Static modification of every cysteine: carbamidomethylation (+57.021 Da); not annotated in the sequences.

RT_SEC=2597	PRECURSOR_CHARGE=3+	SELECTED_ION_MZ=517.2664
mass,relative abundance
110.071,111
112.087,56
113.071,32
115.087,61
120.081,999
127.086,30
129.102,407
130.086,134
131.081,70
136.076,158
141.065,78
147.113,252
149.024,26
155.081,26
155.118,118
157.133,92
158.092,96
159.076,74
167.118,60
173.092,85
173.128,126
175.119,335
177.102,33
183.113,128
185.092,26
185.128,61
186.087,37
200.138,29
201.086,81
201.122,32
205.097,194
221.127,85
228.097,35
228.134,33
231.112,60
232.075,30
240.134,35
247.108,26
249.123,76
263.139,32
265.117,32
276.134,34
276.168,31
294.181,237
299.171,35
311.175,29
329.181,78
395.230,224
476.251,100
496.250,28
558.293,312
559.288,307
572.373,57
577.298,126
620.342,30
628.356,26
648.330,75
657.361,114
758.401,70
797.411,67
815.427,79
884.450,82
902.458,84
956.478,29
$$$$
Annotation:
147.113 → y1
294.181 → y2
395.230 → y3
558.293 → y4
657.361 → y5
758.401 → y6
815.427 → y7
902.458 → y8
200.138 → b2
329.181 → b3
476.251 → b4
577.298 → b5
648.330 → b6
129.102 → y1-H2O
130.086 → y1-NH3
276.168 → y2-H2O
797.411 → y7-H2O
884.450 → y8-H2O
956.478 → y9-NH3
183.113 → b2-NH3
311.175 → b3-H2O
559.288 → b5-H2O
620.342 → a6
131.081 → internal-AS-CO
141.065 → internal-AS-H2O
155.081 → internal-TA-H2O
159.076 → internal-AS
173.092 → internal-TA
173.128 → internal-TV-CO
201.086 → internal-AE
201.122 → internal-TV
221.127 → internal-FT-CO
231.112 → internal-FT-H2O
247.108 → internal-YT-H2O
249.123 → internal-FT
263.139 → internal-VY
265.117 → internal-YT
120.081 → imm(F)
136.076 → imm(Y)
ID: KAEFTASGTVYTFK (confidence 99%)
Formula: C72H108N16O22
Precursor error: -3.2 ppm

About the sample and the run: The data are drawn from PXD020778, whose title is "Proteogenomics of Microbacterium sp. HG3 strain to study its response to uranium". The sample under study is from Microbacterium sp. Conditions of this sample: strain: HG3. The proteins were cleaved with trypsin. Mass spectrometer used: Q Exactive HF.